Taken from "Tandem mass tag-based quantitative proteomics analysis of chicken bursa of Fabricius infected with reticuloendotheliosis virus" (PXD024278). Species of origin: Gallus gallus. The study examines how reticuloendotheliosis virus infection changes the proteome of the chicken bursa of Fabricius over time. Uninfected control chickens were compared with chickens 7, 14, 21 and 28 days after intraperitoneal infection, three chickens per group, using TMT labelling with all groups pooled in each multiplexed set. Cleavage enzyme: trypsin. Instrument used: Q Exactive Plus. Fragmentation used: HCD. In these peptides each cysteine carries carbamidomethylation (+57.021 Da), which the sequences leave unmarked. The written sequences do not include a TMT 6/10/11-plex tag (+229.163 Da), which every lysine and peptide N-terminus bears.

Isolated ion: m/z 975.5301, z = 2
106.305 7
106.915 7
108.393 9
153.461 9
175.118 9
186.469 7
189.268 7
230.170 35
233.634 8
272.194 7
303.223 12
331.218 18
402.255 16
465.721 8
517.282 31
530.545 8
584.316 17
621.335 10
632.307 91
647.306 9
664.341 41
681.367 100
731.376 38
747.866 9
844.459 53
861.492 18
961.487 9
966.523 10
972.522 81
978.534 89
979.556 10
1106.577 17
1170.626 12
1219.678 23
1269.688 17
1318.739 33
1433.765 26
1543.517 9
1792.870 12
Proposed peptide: TADDVLQPTVPPPSQR
Assignment confidence: 0.99
Other possibilities: n/a
Calculated monoisotopic mass: 1949.0421 Da | Precursor mass error: +1.8 ppm | Matched intensity: 81% | Backbone bonds with an ion: 11 of 15 | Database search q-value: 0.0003 | Protein match: Phosphatidylinositol-binding clathrin assembly protein (PICALML, A0A8V0YM69) | Protein's organism: Gallus gallus | Precursor neutral mass: 1949.046 Da | Residues whose order the peaks leave open: P8-T9, P12-Q15
Interpreted peaks:
106.305 7 ?
106.915 7 ?
108.393 9 ?
153.461 9 ?
175.118 9 y1
186.469 7 ?
189.268 7 ?
230.170 35 whole tag
233.634 8 ?
272.194 7 ?
303.223 12 a1
331.218 18 b1
402.255 16 b2
465.721 8 ?
517.282 31 b3
530.545 8 ?
584.316 17 y5
621.335 10 ?
632.307 91 b4
647.306 9 ?
664.341 41 y6-NH3
681.367 100 y6
731.376 38 b5
747.866 9 ?
844.459 53 b6
861.492 18 ?
961.487 9 ?
966.523 10 precursor-H2O++
972.522 81 b7
978.534 89 y9
979.556 10 ?
1106.577 17 ?
1170.626 12 b9
1219.678 23 y11
1269.688 17 b10
1318.739 33 y12
1433.765 26 y13
1543.517 9 ?
1792.870 12 ?